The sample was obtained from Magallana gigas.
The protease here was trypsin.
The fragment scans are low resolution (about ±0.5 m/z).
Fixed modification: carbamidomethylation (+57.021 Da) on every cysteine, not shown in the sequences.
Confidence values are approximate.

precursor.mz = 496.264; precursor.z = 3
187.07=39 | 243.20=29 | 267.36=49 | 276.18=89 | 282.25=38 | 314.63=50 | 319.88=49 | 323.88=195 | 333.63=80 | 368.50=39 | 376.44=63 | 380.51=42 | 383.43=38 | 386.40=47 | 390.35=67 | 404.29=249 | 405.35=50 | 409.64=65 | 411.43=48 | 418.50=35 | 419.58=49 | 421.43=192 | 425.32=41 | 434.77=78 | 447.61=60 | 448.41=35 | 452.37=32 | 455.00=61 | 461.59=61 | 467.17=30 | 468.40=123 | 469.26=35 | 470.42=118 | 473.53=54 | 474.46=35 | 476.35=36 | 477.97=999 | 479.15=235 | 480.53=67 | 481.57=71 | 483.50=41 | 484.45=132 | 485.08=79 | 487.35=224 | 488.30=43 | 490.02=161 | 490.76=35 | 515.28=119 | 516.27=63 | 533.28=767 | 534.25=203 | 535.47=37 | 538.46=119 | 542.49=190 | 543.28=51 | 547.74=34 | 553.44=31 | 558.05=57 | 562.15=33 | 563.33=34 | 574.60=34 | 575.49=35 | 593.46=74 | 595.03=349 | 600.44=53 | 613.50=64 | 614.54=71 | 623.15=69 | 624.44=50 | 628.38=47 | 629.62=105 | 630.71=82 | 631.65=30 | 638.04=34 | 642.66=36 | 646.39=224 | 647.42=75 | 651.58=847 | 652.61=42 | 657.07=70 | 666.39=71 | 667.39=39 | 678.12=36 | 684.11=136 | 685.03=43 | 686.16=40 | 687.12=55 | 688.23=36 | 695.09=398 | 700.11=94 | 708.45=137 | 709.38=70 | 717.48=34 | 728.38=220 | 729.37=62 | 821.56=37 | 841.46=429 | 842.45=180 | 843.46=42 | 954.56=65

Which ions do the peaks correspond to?
276.18 (y2), 323.88 (y5++), 404.29 (y3), 405.35 (y3 M+1), 421.43 (b7++), 477.97 (b8++), 484.45 (b4), 515.28 (y4-H2O), 533.28 (y4), 534.25 (y4 M+1), 542.49 (b9++), 628.38 (y5-H2O), 646.39 (y5), 647.42 (y5 M+1), 728.38 (b6), 729.37 (b6 M+1), 841.46 (b7), 842.45 (b7 M+1), 954.56 (b8)

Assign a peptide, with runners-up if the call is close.
IQELEDLLEQTR
Match confidence: confident, 99%
Other contenders: none close